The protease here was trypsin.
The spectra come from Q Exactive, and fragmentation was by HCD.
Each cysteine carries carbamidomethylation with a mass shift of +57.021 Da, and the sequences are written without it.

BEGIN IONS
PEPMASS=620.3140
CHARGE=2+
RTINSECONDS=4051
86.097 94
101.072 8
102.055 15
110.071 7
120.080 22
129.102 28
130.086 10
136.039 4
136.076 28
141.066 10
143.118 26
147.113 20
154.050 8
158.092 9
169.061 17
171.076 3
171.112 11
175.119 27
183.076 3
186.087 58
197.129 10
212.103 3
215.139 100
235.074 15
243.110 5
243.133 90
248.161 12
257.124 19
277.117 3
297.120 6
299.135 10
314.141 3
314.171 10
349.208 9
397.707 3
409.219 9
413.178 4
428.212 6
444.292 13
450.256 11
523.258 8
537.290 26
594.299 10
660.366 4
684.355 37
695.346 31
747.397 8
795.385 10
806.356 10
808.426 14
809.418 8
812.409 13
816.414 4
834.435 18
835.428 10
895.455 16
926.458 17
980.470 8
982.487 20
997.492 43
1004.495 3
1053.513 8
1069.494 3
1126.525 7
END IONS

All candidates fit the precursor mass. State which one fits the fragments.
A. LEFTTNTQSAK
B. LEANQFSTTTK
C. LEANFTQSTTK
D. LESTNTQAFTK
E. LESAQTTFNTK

Selected: B, LEANQFSTTTK. Compare the matched b and y ions: 4 for A, 13 for B, 10 for C, 6 for D and 5 for E.

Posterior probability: 0.99
Interpreted peaks: y_1+ 147.113, y_2+ 248.161, y_3+ 349.208, y_4+ 450.256, y_5+ 537.290, y_6+ 684.355, y_7+ 812.409, y_8+ 926.458, y_9+ 997.492, y_10+ 1126.525, b_2+ 243.133, b_3+ 314.171, b_4+ 428.212, y_1-H2O+ 129.102, y_1-NH3+ 130.086, y_7-NH3+ 795.385, y_7-H2O++ 397.707, y_9-NH3+ 980.470, a_2+ 215.139, internal AN-CO 158.092, internal AN 186.087, internal NQ 243.110, imm. L/I 86.097, imm. Q 101.072, imm. E 102.055, imm. F 120.080